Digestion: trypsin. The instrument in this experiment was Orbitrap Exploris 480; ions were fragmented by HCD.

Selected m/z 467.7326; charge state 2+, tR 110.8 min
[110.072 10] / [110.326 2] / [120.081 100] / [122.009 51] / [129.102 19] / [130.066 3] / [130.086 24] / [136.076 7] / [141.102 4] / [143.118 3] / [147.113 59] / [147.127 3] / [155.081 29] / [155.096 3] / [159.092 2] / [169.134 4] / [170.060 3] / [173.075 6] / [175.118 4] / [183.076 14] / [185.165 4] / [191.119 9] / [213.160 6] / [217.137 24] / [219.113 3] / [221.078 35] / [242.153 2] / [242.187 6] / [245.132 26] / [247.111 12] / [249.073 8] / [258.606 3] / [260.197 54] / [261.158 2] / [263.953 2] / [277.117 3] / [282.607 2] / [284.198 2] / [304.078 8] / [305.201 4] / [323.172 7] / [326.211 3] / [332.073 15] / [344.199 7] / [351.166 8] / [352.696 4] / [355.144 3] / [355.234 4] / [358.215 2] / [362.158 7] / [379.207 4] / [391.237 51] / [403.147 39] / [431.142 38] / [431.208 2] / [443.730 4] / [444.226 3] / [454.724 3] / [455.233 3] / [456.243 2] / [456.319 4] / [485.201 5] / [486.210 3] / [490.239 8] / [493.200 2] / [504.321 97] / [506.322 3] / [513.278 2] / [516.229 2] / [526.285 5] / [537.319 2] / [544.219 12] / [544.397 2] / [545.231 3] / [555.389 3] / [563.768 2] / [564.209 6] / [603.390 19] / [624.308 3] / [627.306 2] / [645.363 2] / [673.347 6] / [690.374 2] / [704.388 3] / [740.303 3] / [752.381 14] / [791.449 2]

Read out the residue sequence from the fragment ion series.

Neutral mass 933.451 Da (precursor m/z 467.7326, 2+).

Beginning at water plus a proton (19.018), read the y ions from the C-terminus:
y1 147.113: +128.095 = K
y2 260.197: +113.084 = L/I
y3 391.237: +131.040 = M
y4 504.321: +113.084 = L/I
y5 603.390: +99.069 = V
y6 752.381: +148.991 = C(+45.99)
Intact peptide (MH+) less the final y ion: 182.08 = residues left unassigned

From a start of one proton (1.007), the b ions read from the N-terminal end:
b(n) 183.076: +182.069 = residues left unassigned
b(n) 332.073: +148.997 = C(+45.99)
b(n) 431.142: +99.069 = V

These steps get as far as [182.069]C[Methylthio]VLMLK, leaving the gaps open. L stands for leucine or isoleucine, which have the same mass.

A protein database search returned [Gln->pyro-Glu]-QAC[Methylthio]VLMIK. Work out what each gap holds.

The gap of 182.069 is [Gln->pyro-Glu]-QA, calculated 182.069.
Peptide mass: 933.449 Da (calculated).

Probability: 0.99
Ions assigned: 147.11 = y1 +K, 260.20 = y2 +I, 391.24 = y3 +M, 504.32 = y4 +L, 603.39 = y5 +V, 752.38 = y6 +C[Methylthio], 183.08 = b2 +[Gln->pyro-Glu]-QA, 332.07 = b3 +C[Methylthio], 431.14 = b4 +V, 129.10 = y1-H2O, 130.09 = y1-NH3, 242.19 = y2-H2O, 155.08 = a2, 304.08 = a3, 403.15 = a4, 185.17 = internal-VL-CO, 213.16 = internal-VL, 217.14 = internal-LM-CO, 221.08 = internal-C[Methylthio]V-CO, 245.13 = internal-LM, 249.07 = internal-C[Methylthio]V, 344.20 = internal-VLM, 358.22 = internal-LMI, 362.16 = internal-C[Methylthio]VL, 493.20 = internal-C[Methylthio]VLM